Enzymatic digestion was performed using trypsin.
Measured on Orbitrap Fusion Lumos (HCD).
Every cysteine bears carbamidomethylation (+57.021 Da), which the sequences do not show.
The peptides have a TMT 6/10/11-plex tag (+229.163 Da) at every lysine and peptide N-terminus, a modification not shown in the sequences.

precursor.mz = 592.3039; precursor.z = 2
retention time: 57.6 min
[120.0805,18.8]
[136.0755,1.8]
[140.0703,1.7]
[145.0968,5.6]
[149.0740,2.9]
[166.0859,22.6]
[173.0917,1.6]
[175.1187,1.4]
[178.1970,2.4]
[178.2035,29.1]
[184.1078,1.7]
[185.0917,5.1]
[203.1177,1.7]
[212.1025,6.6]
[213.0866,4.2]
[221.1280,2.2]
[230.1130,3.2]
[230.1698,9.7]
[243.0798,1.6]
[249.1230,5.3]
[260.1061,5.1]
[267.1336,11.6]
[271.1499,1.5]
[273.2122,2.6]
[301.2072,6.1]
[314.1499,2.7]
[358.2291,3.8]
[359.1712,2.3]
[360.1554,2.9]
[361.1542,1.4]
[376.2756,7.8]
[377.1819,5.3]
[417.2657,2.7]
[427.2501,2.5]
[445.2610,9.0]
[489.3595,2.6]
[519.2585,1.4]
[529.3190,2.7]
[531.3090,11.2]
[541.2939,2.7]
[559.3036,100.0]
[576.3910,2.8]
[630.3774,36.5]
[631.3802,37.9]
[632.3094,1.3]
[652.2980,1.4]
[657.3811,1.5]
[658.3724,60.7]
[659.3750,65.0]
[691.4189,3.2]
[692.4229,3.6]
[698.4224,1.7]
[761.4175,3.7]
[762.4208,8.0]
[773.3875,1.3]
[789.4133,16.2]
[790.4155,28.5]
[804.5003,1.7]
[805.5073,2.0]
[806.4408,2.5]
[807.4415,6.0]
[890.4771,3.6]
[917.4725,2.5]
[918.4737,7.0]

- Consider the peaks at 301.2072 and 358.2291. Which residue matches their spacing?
  They sit 57.0219 apart, and that matches glycine (G) (residue mass 57.0215).

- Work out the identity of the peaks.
  166.0859 y1+, 267.1336 y2+, 301.2072 b1+, 358.2291 b2+, 445.2610 b3+, 559.3036 b4+, 658.3724 b5+, 789.4133 b6+, 917.4725 b7+, 249.1230 y2-H2O+, 377.1819 y3-H2O+, 427.2501 b3-H2O+, 541.2939 b4-H2O+, 273.2122 a1+, 417.2657 a3+, 531.3090 a4+, 630.3774 a5+, 761.4175 a6+, 212.1025 int(QT-H2O), 230.1130 int(QT), 260.1061 int(MQ), 361.1542 int(MQT), 120.0805 imm(F), 230.1698 whole tag

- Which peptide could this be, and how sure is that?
  AGSNVMQTF [firm, 99%]

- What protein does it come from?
  Betaine--homocysteine S-methyltransferase 1 (Bhmt, O35490), residues 66 to 74; number of other genes with the same peptide: 1.

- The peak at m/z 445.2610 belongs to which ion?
  mz=445.2610; ion=b3+; description=the first 3 residues (AGS), charge 1+

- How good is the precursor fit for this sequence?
  The theoretical m/z is 592.3026, which gives an error of +2.2 ppm.